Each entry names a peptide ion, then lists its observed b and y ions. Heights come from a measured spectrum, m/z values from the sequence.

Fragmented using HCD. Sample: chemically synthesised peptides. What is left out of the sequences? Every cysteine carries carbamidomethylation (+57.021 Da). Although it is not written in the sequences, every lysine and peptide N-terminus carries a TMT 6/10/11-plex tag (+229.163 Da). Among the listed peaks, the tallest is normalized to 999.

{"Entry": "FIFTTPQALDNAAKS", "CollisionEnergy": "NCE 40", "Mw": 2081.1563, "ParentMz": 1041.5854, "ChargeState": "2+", "mz": [377.239, 463.308, 490.323, 534.345, 605.382, 637.391, 719.425, 738.439, 834.452, 839.486, 947.536, 1018.573, 1064.598, 1135.635, 1243.684], "i": [999, 220, 599, 160, 100, 350, 200, 220, 70, 120, 40, 40, 30, 20, 70], "ion": ["b1+", "y2+", "b2+", "y3+", "y4+", "b3+", "y5+", "b4+", "y6+", "b5+", "y7+", "y8+", "b7+", "b8+", "y10+"]}

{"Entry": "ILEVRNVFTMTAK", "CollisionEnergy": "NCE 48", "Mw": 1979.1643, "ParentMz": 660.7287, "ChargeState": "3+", "mz": [343.254, 376.276, 420.779, 447.313, 456.338, 477.800, 527.335, 548.361, 585.381, 600.869, 651.393, 679.401, 684.449, 698.403, 716.913, 780.449, 927.517], "i": [849, 709, 190, 410, 490, 110, 20, 350, 999, 40, 50, 150, 250, 70, 40, 140, 80], "ion": ["b1+", "y1+", "b5++", "y2+", "b2+", "b6++", "b7++", "y3+", "b3+", "b8++", "b9++", "y4+", "b4+", "y10++", "b10++", "y5+", "y6+"]}

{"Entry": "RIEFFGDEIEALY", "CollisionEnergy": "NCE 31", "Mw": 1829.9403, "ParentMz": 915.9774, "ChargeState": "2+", "mz": [182.081, 295.165, 386.271, 547.795, 612.317, 628.398, 668.859, 733.380, 768.898, 775.466, 825.440, 922.535, 1094.583, 1223.626, 1336.710, 1465.752, 1536.790], "i": [60, 120, 20, 350, 350, 30, 230, 999, 919, 10, 160, 20, 50, 50, 20, 30, 30], "ion": ["y1+", "y2+", "b1+", "b7++", "b8++", "b3+", "b9++", "b10++", "b11++", "b4+", "b12++", "b5+", "b7+", "b8+", "b9+", "b10+", "b11+"]}

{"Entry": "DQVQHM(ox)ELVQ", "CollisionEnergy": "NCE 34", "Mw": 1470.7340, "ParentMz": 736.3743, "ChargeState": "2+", "mz": [147.076, 246.145, 345.197, 419.224, 473.256, 492.742, 557.263, 572.324, 613.805, 663.340, 700.383, 837.442], "i": [130, 70, 110, 909, 140, 599, 999, 180, 270, 40, 400, 90], "ion": ["y1+", "y2+", "b1+", "b5++", "b2+", "b6++", "b7++", "b3+", "b8++", "b9++", "b4+", "b5+"]}

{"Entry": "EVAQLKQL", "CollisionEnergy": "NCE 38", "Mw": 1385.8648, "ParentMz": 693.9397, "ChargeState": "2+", "mz": [260.160, 359.213, 458.281, 529.318, 564.363, 617.418, 628.392, 657.377, 730.502, 770.461, 858.561, 929.598, 1028.667], "i": [20, 999, 519, 430, 579, 420, 380, 599, 270, 270, 160, 280, 200], "ion": ["y2+", "b1+", "b2+", "b3+", "b6++", "y3+", "b7++", "b4+", "y4+", "b5+", "y5+", "y6+", "y7+"]}

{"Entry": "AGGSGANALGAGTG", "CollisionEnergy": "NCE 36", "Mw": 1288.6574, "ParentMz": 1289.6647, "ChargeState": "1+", "mz": [301.207, 358.229, 415.250, 502.282, 559.304, 630.341, 744.384, 788.390, 815.421, 928.505, 985.526, 1056.564, 1113.585], "i": [250, 90, 100, 180, 230, 300, 999, 20, 699, 280, 240, 70, 50], "ion": ["b1+", "b2+", "b3+", "b4+", "b5+", "b6+", "b7+", "y10+", "b8+", "b9+", "b10+", "b11+", "b12+"]}

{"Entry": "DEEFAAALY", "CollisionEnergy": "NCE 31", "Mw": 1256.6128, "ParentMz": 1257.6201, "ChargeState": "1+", "mz": [345.197, 474.240, 603.282, 750.351, 821.388, 892.425, 963.462, 1076.546], "i": [130, 160, 490, 589, 879, 999, 869, 280], "ion": ["b1+", "b2+", "b3+", "b4+", "b5+", "b6+", "b7+", "b8+"]}

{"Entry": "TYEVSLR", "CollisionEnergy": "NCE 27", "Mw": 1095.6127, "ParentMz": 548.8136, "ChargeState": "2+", "mz": [175.119, 331.218, 474.303, 494.281, 603.346, 623.324, 722.392, 766.409, 809.424, 922.508], "i": [999, 200, 719, 100, 70, 729, 240, 210, 509, 340], "ion": ["y1+", "b1+", "y4+", "b2+", "y5+", "b3+", "b4+", "y6+", "b5+", "b6+"]}

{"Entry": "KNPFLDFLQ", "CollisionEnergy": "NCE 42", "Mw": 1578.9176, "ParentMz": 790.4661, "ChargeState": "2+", "mz": [147.076, 260.160, 473.300, 529.842, 587.355, 660.889, 701.471, 945.592, 1173.703], "i": [130, 50, 230, 100, 999, 50, 90, 30, 70], "ion": ["y1+", "y2+", "b4++", "b5++", "b6++", "b7++", "b2+", "b4+", "b6+"]}

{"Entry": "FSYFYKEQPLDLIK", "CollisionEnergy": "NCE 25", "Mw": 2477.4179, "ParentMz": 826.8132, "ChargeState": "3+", "mz": [376.276, 377.239, 464.271, 489.360, 602.444, 627.334, 647.865, 712.387, 717.471, 771.487, 774.402, 776.416, 824.942, 830.555, 853.019, 881.484, 927.608, 937.466, 938.998, 995.540, 1008.085, 1051.601, 1052.082, 1055.666, 1184.709], "i": [190, 80, 20, 90, 440, 50, 120, 300, 110, 50, 70, 999, 20, 30, 60, 140, 450, 20, 739, 130, 60, 160, 340, 100, 50], "ion": ["y1+", "b1+", "b2+", "y2+", "y3+", "b3+", "b6++", "b7++", "y4+", "y9++", "b4+", "b8++", "b9++", "y5+", "y10++", "b10++", "y6+", "b5+", "b11++", "b12++", "y12++", "y13++", "b13++", "y7+", "y8+"]}

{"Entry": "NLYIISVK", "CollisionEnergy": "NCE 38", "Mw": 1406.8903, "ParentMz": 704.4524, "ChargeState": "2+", "mz": [344.213, 376.276, 457.297, 475.344, 562.376, 620.361, 675.460, 733.445, 788.544, 846.529, 933.561, 951.608, 1032.629, 1064.692], "i": [859, 769, 719, 310, 679, 999, 699, 659, 350, 310, 280, 260, 80, 120], "ion": ["b1+", "y1+", "b2+", "y2+", "y3+", "b3+", "y4+", "b4+", "y5+", "b5+", "b6+", "y6+", "b7+", "y7+"]}